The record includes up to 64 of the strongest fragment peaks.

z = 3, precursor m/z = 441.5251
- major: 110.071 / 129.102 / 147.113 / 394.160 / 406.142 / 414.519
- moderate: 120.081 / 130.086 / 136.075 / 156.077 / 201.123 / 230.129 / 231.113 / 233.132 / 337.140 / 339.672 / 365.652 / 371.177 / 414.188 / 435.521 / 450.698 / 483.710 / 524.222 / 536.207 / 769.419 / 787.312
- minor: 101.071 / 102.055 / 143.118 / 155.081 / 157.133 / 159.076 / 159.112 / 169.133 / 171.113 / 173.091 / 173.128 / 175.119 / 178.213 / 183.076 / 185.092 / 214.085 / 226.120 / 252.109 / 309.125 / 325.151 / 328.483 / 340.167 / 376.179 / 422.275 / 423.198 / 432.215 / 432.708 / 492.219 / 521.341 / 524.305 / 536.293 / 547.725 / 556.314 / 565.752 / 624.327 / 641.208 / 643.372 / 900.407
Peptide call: QFM(+15.99)IGGHC(+57.02)NDK
Confidence in the match: 99%
Modified residues: oxidation on M3 and carbamidomethylation on C8
Molecular formula: C54H83N17O18S2
Theoretical neutral mass: 1321.5543 Da
Mass error: -0.7 ppm
Matched intensity: 53%
Backbone bonds with an ion: 8 of 10
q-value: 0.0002
Peptide ends: one end was not made by the enzyme
Order taken from the database: Q1-F2, N9-D10
Labelled peaks:
- 147.11: y1
- 376.18: y3
- 536.21: y4
- 337.14: y5(2+)
- 365.65: y6(2+)
- 787.31: y7
- 394.16: y7(2+)
- 900.41: y8
- 450.70: y8(2+)
- 524.22: y9(2+)
- 129.10: y1-H2O
- 130.09: y1-NH3
- 492.22: y9-CH4SO(2+)
- 406.14: b3-NH3
- 101.07: a1
- 435.52: precursor-H2O(3+)
- 143.12: int(IG-CO)
- 171.11: int(IG)
- 252.11: int(GGH)
- 110.07: imm. H
- 120.08: imm. F

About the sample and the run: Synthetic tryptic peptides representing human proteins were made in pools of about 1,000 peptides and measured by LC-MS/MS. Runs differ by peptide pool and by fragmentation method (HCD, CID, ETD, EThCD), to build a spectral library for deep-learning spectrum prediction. Sample conditions: run type: standard; material: synthetic tryptic peptide pool. Spectra were recorded on Orbitrap Fusion ETD using HCD fragmentation. The peptides are synthetic standards.